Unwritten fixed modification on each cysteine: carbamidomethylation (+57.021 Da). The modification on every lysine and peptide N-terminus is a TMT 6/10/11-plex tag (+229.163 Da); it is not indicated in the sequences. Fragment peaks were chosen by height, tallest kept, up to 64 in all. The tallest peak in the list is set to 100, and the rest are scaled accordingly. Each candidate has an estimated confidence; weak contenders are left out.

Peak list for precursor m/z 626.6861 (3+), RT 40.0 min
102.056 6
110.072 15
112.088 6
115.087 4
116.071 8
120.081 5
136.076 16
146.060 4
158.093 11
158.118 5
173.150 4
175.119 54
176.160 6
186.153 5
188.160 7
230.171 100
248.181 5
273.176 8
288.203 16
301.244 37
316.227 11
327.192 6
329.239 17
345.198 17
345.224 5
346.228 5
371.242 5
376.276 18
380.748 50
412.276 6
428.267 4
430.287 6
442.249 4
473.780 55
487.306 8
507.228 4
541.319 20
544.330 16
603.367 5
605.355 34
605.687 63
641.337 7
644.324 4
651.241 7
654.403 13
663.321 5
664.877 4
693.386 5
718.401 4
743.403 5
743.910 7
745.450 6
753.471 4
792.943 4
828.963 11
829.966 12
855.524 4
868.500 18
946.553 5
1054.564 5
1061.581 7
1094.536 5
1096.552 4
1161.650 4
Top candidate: VM[Oxidation]EIVDADEKVR, 99%
PTMs: oxidation on M2 | Formula: C75[13C]8H142N18[15N]2O26S | Explained intensity: 63% | Measured neutral mass: 1877.036 Da | Residues the ladder does not order: M2-I4, A7-D8, K10-V11
Fragment ions: E immonium at 102.056; R-NH3 immonium at 112.088; y1-NH3 at 158.093; y1 at 175.119; tag ion at 230.171; a1 at 301.244; y3++ at 316.227; b1 at 329.239; y4++ at 380.748; b2-CH4SO at 412.276; y6++ at 473.780; b3-CH4SO at 541.319; p-CH4SO+++ at 605.355; p-CH4SO+++ isotope at 605.687; b4-CH4SO at 654.403; b4 at 718.401; b5-CH4SO at 753.471; b6-CH4SO at 868.500; y6 at 946.553; b8-CH4SO at 1054.564; y7 at 1061.581

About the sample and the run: Taxon: Mus musculus. Recorded for this sample: strain: C57BL/6 background; material: tibialis anterior muscle; health: mixed: healthy and Duchenne muscular dystrophy models; time: 16 weeks of age; multiplexed genotypes: wild type, mdx, mdx52 (3 mice each); fraction: IEF fraction 39. Digest: trypsin. Spectra were acquired by HCD fragmentation; the instrument was Q Exactive.